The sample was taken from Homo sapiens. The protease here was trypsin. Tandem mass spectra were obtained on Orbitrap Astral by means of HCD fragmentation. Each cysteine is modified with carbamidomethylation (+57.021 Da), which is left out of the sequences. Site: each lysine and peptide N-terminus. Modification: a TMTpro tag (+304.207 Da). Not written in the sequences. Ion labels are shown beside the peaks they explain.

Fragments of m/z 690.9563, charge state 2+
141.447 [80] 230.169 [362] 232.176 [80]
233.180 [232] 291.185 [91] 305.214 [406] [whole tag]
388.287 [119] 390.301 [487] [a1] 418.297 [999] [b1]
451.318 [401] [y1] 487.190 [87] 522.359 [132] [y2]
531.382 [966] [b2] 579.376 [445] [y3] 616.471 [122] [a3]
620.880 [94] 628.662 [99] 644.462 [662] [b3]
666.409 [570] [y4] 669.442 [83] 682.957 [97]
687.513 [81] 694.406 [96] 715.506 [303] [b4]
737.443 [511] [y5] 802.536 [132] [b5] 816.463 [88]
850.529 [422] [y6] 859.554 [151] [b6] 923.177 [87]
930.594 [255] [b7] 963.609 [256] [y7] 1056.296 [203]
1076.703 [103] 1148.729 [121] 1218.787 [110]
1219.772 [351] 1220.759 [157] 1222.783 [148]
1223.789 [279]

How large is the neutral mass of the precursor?
Computed: 1379.898 Da. Method: (m/z − 1.00728) × 2.

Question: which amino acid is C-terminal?
Residue: lysine (K).

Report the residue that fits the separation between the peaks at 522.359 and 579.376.
The difference is 57.017, which corresponds to glycine (G), residue mass 57.021.

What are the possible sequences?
{"LLLASGAK": 0.99}